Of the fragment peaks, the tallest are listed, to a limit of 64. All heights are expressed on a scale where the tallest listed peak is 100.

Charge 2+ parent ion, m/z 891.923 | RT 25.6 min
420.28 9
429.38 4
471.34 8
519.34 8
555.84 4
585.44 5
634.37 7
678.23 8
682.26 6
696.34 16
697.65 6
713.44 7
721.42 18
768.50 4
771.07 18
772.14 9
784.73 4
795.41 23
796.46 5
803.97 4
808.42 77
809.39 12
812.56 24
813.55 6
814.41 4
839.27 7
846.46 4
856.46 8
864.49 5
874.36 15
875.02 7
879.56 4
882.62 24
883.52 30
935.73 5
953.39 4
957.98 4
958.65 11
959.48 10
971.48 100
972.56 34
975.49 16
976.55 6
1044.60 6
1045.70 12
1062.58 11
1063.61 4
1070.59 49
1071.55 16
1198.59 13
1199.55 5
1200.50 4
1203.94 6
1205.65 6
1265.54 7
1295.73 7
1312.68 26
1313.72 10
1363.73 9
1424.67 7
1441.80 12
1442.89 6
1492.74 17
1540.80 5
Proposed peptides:
  LEVENQVYSSDVESGK: 99%
Modified residues: none
Formula: C75H119N19O31
Calculated monoisotopic mass: 1781.8319 Da
Matched intensity: 73%
Backbone bonds with an ion: 12 of 15
Residues the ladder does not order: L1-E2, S14-K16
Assignments:
420.28 9 y4
429.38 4 ?
471.34 8 b4
519.34 8 y5
555.84 4 ?
585.44 5 b5
634.37 7 y6
678.23 8 ?
682.26 6 ?
696.34 16 b6-17
697.65 6 ?
713.44 7 b6
721.42 18 y7
768.50 4 ?
771.07 18 y14^2+
772.14 9 ?
784.73 4 ?
795.41 23 b7-17
796.46 5 b7-17 isotope
803.97 4 ?
808.42 77 y8
809.39 12 y8 isotope
812.56 24 b7
813.55 6 b7 isotope
814.41 4 ?
839.27 7 ?
846.46 4 ?
856.46 8 ?
864.49 5 ?
874.36 15 ?
875.02 7 ?
879.56 4 ?
882.62 24 ?
883.52 30 ?
935.73 5 ?
953.39 4 y9-18
957.98 4 ?
958.65 11 ?
959.48 10 ?
971.48 100 y9
972.56 34 y9 isotope
975.49 16 b8
976.55 6 b8 isotope
1044.60 6 b9-18
1045.70 12 ?
1062.58 11 b9
1063.61 4 b9 isotope
1070.59 49 y10
1071.55 16 y10 isotope
1198.59 13 y11
1199.55 5 y11 isotope
1200.50 4 ?
1203.94 6 ?
1205.65 6 ?
1265.54 7 ?
1295.73 7 y12-17
1312.68 26 y12
1313.72 10 y12 isotope
1363.73 9 b12
1424.67 7 y13-17
1441.80 12 y13
1442.89 6 y13 isotope
1492.74 17 b13
1540.80 5 y14

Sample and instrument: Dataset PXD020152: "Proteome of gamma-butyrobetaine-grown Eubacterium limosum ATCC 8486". The sample comes from Eubacterium limosum. Recorded for this sample: strain: ATCC 8486; genome: CP019962.1; material: cells; treatment: gamma-butyrobetaine as growth substrate; dose: 50 mM; medium: defined anaerobic low salt medium. Proteins were proteolysed with trypsin. MS used: Orbitrap Fusion. MS2 resolution: low (0.5 m/z tolerance).